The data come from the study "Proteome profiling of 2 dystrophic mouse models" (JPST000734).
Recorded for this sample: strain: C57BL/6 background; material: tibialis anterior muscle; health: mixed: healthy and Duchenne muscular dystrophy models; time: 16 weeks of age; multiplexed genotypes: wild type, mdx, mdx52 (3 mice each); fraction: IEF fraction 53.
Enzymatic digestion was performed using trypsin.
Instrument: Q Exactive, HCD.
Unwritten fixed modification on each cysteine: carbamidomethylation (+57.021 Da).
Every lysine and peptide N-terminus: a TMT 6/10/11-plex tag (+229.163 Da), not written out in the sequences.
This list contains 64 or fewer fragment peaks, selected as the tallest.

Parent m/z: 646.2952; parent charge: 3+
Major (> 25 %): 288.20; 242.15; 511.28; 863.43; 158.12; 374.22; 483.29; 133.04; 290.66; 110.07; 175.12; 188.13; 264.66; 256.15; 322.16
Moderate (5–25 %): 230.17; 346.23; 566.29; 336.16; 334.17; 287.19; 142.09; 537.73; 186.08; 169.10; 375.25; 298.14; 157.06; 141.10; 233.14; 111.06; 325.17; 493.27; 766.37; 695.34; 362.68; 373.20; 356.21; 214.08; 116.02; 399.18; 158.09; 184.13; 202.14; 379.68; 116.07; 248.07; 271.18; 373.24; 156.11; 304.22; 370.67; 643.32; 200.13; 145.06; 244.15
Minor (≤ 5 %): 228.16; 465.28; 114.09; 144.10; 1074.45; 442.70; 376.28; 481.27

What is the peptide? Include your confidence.
1. GSHCSGSGDPAEYN(deam)LR	99%

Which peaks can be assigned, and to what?
| m/z | ion |
|---|---|
| 288.20 | y2 |
| 511.28 | b3 |
| 863.43 | y7 |
| 374.22 | b2 |
| 483.29 | a3 |
| 133.04 | Imm-C(cam) |
| 110.07 | Imm-H |
| 175.12 | y1 |
| 256.15 | b3(2+) |
| 230.17 | whole tag |
| 346.23 | a2 |
| 566.29 | y4 |
| 336.16 | b4(2+) |
| 287.19 | b1 |
| 537.73 | b9(2+) |
| 169.10 | int PA |
| 298.14 | int PAE |
| 141.10 | int PA-28 |
| 493.27 | b3-18 |
| 766.37 | y6 |
| 695.34 | y5 |
| 356.21 | b2-18 |
| 399.18 | b6-18(2+) |
| 158.09 | y1-17 |
| 379.68 | b5(2+) |
| 248.07 | int CS |
| 271.18 | y2-17 |
| 370.67 | b5-18(2+) |
| 145.06 | int SG |
| 1074.45 | b9 |
| 442.70 | b7-18(2+) |

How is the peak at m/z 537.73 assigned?
Identity of m/z 537.73: b9(2+) - the first 9 residues (GSHCSGSGD), charge 2+.

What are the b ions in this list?
b1, b2, b3, b4, b5 and b9.

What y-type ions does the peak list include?
y1, y2, y4, y5, y6 and y7.